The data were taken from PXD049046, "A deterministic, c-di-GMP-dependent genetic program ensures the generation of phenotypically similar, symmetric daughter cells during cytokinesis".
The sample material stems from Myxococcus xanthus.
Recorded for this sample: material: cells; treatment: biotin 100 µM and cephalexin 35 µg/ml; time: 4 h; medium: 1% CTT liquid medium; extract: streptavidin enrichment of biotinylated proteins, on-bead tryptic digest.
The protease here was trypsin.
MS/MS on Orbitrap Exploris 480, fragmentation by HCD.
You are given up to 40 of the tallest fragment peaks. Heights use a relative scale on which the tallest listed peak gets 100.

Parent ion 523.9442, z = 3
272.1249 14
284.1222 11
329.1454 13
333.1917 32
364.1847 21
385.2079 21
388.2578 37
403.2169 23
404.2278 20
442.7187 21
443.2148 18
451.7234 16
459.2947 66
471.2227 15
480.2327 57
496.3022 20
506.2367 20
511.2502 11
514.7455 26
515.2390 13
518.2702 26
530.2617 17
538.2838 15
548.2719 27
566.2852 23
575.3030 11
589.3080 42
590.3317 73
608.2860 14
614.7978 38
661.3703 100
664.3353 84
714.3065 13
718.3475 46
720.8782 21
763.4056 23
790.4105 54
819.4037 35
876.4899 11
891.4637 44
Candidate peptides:
1. TTSLYITEAMAGLAK [0.99]
PTMs: none; Calculated mass: 1568.8120 Da; Bond coverage: 8 of 14; From protein: Type IV secretion protein Rhs (BHS09_27880, A0AAE6KUJ8); Organism: Myxococcus xanthus; Order not shown by the fragments: T1-L4, G12-K15
Peak labels: 388.26 y4; 459.29 y5; 590.33 y6; 661.37 y7; 790.41 y8; 891.46 y9; 403.22 b4; 566.29 b5; 575.30 y11-H2O++; 272.12 b3-H2O; 385.21 b4-H2O; 548.27 b5-H2O; 518.27 parent-NH3+++; 364.18 int. SLY